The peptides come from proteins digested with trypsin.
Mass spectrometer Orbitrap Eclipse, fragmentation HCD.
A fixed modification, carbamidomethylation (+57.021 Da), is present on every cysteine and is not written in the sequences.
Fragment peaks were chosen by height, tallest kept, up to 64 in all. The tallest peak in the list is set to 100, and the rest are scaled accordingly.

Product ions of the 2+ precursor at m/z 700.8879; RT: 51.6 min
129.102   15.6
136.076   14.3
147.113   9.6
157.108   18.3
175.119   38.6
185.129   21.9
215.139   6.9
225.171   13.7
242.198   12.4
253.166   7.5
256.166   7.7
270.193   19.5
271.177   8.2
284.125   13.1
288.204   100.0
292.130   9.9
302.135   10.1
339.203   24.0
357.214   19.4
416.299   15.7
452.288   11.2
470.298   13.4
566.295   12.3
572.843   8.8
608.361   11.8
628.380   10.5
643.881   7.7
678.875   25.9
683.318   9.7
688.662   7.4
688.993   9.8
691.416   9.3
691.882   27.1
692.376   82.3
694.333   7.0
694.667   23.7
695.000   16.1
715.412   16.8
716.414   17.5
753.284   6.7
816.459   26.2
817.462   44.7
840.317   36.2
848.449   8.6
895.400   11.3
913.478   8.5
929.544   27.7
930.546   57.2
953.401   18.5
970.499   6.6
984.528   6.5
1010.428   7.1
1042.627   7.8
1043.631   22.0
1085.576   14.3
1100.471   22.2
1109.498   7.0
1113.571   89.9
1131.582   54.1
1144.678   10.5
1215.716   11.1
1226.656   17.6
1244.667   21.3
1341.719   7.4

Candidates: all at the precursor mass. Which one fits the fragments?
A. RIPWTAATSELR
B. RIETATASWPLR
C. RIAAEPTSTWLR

Candidate A: RIPWTAATSELR.

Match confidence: 0.99
Marked peaks:
* 175.119 = y1
* 288.204 = y2
* 848.449 = y8
* 1131.582 = y10
* 566.295 = y10(2+)
* 1244.667 = y11
* 270.193 = b2
* 984.528 = b9
* 1113.571 = b10
* 1226.656 = b11
* 157.108 = y1-H2O
* 271.177 = y2-NH3
* 253.166 = b2-NH3
* 242.198 = a2
* 1085.576 = a10
* 691.882 = precursor-H2O(2+)
* 692.376 = precursor-NH3(2+)
Likely also present: IAATILTSPDLRK (2+, m/z 699.92): y1 147.113, b2 185.129, b3 256.166, b4 357.214, y3 416.299, b5 470.298, y5 628.380, y6 715.412, y7 816.459, y8 929.544, y9 1042.627